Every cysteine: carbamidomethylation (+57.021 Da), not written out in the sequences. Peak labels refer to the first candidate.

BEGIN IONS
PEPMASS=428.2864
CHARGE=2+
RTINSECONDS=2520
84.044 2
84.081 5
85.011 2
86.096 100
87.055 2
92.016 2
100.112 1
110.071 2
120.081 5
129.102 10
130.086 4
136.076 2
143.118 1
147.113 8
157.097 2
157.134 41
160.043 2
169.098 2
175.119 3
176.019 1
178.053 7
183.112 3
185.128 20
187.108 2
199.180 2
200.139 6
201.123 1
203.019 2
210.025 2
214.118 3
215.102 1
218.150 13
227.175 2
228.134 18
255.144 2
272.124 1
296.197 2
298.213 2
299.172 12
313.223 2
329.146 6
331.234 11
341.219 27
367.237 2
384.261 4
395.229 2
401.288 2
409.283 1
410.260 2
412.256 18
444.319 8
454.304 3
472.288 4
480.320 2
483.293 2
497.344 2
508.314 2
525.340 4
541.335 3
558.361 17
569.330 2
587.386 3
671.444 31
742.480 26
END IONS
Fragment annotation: y1 147.113, y2 218.150, y3 331.234, b2 228.134, b3 341.219, b4 454.304, b5 525.340, y1-NH3 130.086, y2-NH3 201.123, y4-H2O 384.261, b5-NH3 508.314, a1 129.102, a2 200.139, a3 313.223, a5 497.344, int. LL-CO 199.180, int. LL 227.175, immonium K-NH3 84.081, immonium L/I 86.096
Likeliest peptide: K(fo)ALLALAK
Match confidence: 0.60
Close rivals: (fo)-KALLALAK, probability 0.30
Too few site-determining ions to place the modification firmly.
Organism: Mus musculus
Likely also present: LAINLLAK, 2+, precursor 428.29. Ions: b2 185.128, b3 298.213, b4 412.256, y4 444.319, y5 558.361, y6 671.444, y7 742.480

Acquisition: The biological source of the sample is Mus musculus. Conditions of this sample: material: keratinocytes; genotype: Cre-inducible TurboID-MAP3K1 transgenic. enzyme=trypsin. Acquired on Orbitrap Eclipse with HCD.